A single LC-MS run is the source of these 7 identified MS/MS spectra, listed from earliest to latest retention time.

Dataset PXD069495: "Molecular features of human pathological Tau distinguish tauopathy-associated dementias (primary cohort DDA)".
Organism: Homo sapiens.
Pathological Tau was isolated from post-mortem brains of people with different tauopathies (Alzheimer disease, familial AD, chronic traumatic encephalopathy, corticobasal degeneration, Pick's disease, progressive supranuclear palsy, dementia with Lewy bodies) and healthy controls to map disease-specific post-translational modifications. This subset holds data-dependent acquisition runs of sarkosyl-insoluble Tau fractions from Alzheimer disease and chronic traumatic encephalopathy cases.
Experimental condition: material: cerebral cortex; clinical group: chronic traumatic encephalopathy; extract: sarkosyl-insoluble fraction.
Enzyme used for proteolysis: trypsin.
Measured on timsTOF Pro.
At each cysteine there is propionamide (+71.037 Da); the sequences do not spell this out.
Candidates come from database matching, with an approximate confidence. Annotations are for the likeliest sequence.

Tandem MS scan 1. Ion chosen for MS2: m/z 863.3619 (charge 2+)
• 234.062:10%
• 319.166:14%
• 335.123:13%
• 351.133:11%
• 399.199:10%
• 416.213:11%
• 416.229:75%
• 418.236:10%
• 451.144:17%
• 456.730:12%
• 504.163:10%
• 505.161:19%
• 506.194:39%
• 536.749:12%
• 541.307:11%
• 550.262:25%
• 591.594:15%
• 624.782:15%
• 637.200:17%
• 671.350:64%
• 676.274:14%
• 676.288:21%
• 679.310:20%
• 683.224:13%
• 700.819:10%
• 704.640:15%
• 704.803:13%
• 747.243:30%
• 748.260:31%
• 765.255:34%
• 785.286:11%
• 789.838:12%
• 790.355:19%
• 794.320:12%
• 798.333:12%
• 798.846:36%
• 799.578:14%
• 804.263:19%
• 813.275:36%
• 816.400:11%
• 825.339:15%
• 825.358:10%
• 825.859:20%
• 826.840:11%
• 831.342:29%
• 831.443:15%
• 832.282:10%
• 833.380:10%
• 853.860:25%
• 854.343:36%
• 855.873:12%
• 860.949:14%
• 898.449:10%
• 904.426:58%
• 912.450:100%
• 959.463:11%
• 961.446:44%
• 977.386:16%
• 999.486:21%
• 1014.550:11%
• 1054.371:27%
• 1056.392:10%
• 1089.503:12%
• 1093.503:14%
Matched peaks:
| m/z | ion |
|---|---|
| 904.426 | y_7 |
| 961.446 | y_8 |
| 854.343 | prec-H2O++ |
| 765.255 | b_7 |
| 747.243 | b_7-H2O |
| 550.262 | y_4 |
| 676.288 | y_11++ |
| 679.310 | y_5 |
| 804.263 | b_8-H2O |
| 637.200 | b_6 |
| 704.803 | y_12++ |
| 1089.503 | y_9 |
| 536.749 | y_9-NH3++ |
| 504.163 | b_5-H2O |
Ranking:
#1 EGMGM[+15.9949]DQGPQEM[+15.9949]IDR (90%)
Calculated mass: 1724.6804 Da | Protein match: MAP kinase-activating death domain protein (MADD, Q8WXG6)

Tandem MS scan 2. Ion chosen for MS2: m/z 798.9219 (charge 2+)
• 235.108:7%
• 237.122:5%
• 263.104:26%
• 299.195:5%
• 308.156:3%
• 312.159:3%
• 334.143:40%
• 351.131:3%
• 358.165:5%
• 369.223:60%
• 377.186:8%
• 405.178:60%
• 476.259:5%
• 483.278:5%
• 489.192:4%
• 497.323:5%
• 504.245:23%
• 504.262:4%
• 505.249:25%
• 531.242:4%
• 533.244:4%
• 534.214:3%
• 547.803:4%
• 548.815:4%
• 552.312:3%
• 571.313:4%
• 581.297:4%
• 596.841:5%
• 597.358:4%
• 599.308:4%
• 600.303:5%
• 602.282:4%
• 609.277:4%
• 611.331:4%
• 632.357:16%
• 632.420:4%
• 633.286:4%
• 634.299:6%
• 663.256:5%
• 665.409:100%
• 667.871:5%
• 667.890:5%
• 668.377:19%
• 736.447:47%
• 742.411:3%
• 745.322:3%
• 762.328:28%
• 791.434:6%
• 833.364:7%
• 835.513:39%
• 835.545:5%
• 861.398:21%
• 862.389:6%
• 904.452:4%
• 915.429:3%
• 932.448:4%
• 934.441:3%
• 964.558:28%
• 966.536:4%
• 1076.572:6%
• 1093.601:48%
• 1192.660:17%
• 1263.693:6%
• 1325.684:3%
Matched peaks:
| m/z | ion |
|---|---|
| 665.409 | y_6 |
| 405.178 | b_4 |
| 369.223 | y_3 |
| 1093.601 | y_10 |
| 736.447 | y_7 |
| 334.143 | b_3 |
| 835.513 | y_8 |
| 762.328 | b_7 |
| 964.558 | y_9 |
| 263.104 | b_2 |
| 504.245 | b_5 |
| 861.398 | b_8 |
| 1192.660 | y_11 |
| 632.357 | y_12++ |
| 235.108 | a_2 |
| 1263.693 | y_12 |
| 1076.572 | y_10-NH3 |
| 497.323 | y_4 |
| 596.841 | y_11++ |
| 667.871 | y_13++ |
| 932.448 | b_9 |
| 633.286 | b_6 |
| 1325.684 | b_13 |
Ranking:
#1 DFAAVEEVAPAKPPR (99%)
Calculated mass: 1595.8308 Da | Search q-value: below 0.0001 | Protein match: WD repeat-containing protein 44 (WDR44, Q5JSH3)

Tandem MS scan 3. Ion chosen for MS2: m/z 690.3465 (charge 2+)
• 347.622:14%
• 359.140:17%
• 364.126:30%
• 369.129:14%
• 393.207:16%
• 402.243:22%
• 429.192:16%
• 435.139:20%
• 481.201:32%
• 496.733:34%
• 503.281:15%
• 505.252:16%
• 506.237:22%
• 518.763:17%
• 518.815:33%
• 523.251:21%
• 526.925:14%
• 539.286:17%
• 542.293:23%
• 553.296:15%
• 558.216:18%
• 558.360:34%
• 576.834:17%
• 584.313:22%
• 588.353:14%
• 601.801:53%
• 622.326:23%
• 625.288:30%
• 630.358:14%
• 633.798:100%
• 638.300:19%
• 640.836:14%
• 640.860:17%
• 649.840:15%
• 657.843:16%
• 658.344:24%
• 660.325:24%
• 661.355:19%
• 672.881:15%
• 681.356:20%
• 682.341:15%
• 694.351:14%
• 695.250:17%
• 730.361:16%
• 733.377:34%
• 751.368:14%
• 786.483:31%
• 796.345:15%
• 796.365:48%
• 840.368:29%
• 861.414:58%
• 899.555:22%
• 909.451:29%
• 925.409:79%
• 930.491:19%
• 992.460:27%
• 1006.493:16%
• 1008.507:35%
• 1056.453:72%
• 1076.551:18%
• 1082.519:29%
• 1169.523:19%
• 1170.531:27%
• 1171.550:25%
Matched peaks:
| m/z | ion |
|---|---|
| 633.798 | y_10++ |
| 925.409 | y_7 |
| 1056.453 | y_8 |
| 861.414 | y_7-CH4SO |
| 601.801 | y_10-CH4SO++ |
| 796.365 | y_6 |
| 625.288 | y_10-NH3++ |
| 1170.531 | y_9 13C |
| 658.344 | prec-CH4SO++ |
| 622.326 | y_5 |
| 506.237 | y_4-NH3 |
| 584.313 | b_5 |
| 523.251 | y_4 |
| 435.139 | int(MEC) |
| 1169.523 | y_9 |
| 505.252 | y_4-H2O |
Ranking:
#1 LPLMECVQM[+15.9949]TK (99%)
Calculated mass: 1378.6659 Da | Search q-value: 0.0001 | Protein match: ATP-dependent 6-phosphofructokinase, liver type (PFKL, P17858)

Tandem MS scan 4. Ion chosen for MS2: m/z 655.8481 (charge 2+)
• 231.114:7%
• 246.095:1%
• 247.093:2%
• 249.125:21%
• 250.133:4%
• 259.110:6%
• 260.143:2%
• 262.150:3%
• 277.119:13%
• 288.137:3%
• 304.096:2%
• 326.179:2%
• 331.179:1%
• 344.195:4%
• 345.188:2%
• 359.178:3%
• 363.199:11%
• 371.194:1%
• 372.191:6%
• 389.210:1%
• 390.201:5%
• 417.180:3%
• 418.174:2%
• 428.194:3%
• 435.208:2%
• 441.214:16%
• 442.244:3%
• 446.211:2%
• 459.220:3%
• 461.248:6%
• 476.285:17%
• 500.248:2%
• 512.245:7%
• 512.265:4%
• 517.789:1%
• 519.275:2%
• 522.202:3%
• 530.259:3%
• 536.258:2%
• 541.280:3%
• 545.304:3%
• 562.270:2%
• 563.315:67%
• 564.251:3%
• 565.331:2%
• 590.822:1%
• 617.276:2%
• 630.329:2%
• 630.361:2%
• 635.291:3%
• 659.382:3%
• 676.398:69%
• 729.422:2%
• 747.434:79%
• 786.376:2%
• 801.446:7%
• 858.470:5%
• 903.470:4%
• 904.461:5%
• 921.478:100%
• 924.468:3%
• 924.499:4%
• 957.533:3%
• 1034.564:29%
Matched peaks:
| m/z | ion |
|---|---|
| 921.478 | y_8 |
| 747.434 | y_7 |
| 676.398 | y_6 |
| 563.315 | y_5 |
| 1034.564 | y_9 |
| 249.125 | a_2 |
| 476.285 | y_4 |
| 277.119 | b_2 |
| 363.199 | y_3 |
| 259.110 | b_2-H2O |
| 461.248 | y_8++ |
| 372.191 | b_3-H2O |
| 390.201 | b_3 |
| 904.461 | y_8-NH3 |
| 903.470 | y_8-H2O |
| 288.137 | int(IC) |
| 359.178 | int(ICA) |
| 262.150 | y_2 |
| 635.291 | b_5 |
| 659.382 | y_6-NH3 |
| 545.304 | y_5-H2O |
| 564.251 | b_4 |
| 617.276 | b_5-H2O |
| 536.258 | a_4 |
| 729.422 | y_7-H2O |
| 260.143 | int(IC-CO) |
| 345.188 | y_3-H2O |
| 435.208 | int(FIC) |
| 517.789 | y_9++ |
Ranking:
#1 EFICALSITSR (99%)
Calculated mass: 1309.6700 Da | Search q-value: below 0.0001 | Protein match: Visinin-like protein 1 (VSNL1, P62760)

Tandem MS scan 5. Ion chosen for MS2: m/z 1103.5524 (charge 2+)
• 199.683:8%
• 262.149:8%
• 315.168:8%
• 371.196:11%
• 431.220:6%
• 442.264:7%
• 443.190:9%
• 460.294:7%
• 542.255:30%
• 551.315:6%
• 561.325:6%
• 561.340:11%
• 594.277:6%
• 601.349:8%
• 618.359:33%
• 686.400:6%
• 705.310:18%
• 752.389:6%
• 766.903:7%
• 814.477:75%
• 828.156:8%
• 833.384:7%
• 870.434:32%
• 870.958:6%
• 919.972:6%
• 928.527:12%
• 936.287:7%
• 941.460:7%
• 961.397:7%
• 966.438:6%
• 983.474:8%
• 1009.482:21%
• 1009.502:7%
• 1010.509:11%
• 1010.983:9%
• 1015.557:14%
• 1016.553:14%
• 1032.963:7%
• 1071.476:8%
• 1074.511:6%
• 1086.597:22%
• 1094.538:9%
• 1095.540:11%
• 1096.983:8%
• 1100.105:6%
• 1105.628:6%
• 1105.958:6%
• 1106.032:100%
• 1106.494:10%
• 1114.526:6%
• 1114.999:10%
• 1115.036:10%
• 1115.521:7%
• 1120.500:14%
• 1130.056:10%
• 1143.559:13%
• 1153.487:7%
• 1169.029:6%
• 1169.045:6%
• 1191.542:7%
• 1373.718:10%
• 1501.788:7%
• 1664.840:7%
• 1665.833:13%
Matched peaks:
| m/z | ion |
|---|---|
| 814.477 | y_8 |
| 618.359 | y_6 |
| 542.255 | b_6 |
| 1086.597 | y_11 |
| 705.310 | b_7 |
| 1016.553 | y_10 13C |
| 1015.557 | y_10 |
| 1120.500 | b_10 |
| 1665.833 | y_15 13C |
| 928.527 | y_9 |
| 561.340 | y_5 |
| 1373.718 | y_13 |
| 1094.538 | prec-H2O++ |
| 443.190 | b_5 |
| 262.149 | y_2 |
| 833.384 | b_8 |
| 1191.542 | b_11 |
| 1664.840 | y_15 |
| 1501.788 | y_14 |
| 460.294 | y_4 |
Ranking:
#1 AQDAGVYQCLASNPVGTVVSR (99%)
Calculated mass: 2205.0848 Da | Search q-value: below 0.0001 | Protein match: Contactin-2 (CNTN2, Q02246)

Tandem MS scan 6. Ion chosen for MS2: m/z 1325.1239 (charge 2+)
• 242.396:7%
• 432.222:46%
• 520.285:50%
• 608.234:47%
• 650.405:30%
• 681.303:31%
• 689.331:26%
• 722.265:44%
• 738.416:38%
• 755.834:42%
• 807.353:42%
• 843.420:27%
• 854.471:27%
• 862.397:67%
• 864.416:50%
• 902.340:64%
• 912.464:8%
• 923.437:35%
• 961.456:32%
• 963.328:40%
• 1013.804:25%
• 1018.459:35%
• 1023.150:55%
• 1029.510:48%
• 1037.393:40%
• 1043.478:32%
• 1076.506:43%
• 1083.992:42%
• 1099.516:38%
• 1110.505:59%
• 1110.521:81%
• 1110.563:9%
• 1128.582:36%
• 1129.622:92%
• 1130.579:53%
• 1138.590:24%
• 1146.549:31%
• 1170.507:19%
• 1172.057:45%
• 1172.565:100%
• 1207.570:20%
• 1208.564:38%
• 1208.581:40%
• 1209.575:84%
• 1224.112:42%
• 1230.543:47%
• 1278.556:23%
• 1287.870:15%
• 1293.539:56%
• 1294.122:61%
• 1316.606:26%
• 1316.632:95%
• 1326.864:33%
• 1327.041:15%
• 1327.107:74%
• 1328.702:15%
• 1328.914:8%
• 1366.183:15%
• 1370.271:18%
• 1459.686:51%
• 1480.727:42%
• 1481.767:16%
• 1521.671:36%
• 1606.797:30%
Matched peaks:
| m/z | ion |
|---|---|
| 862.397 | y_8 |
| 1029.510 | b_10 |
| 432.222 | b_4 |
| 1128.582 | b_11 |
| 1521.671 | y_14 |
| 1146.549 | y_11 |
| 843.420 | b_9 |
| 1316.606 | prec-NH3++ |
| 1110.563 | b_11-H2O |
Ranking:
#1 GQFVPVGGTWVEMDGNLPSGEAM[+15.9949]VR (90%)
Calculated mass: 2648.2363 Da | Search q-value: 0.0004 | Protein match: Alpha-mannosidase 2C1 (MAN2C1, Q9NTJ4)

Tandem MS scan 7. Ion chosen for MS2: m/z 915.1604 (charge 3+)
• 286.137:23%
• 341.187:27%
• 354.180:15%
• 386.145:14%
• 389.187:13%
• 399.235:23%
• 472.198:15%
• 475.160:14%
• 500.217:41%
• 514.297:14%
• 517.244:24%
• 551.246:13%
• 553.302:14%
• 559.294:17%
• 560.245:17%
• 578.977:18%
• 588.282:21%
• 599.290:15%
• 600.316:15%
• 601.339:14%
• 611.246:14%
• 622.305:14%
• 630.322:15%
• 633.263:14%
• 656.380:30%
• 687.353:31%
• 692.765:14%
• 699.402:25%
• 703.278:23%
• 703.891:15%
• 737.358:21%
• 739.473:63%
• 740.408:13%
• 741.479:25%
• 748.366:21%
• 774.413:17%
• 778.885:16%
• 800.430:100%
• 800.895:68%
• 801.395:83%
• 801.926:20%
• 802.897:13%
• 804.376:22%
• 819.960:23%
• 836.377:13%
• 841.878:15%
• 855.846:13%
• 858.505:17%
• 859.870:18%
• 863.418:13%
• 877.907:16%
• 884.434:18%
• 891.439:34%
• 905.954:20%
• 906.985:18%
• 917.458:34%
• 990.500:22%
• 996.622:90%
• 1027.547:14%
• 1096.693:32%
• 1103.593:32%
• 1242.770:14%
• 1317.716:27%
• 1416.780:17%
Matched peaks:
| m/z | ion |
|---|---|
| 800.430 | b_8 |
| 996.622 | y_10 |
| 739.473 | y_7 |
| 500.217 | b_5-NH3 |
| 687.353 | b_7 |
| 517.244 | b_5 |
| 630.322 | b_6 |
| 1242.770 | y_12 |
Ranking:
#1 VM[+15.9949]AQALGIPATECEFVGSLPVIVVGR (90%)
Calculated mass: 2742.4448 Da | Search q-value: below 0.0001 | Protein match: Lysophospholipid acyltransferase LPCAT4 (LPCAT4, Q643R3)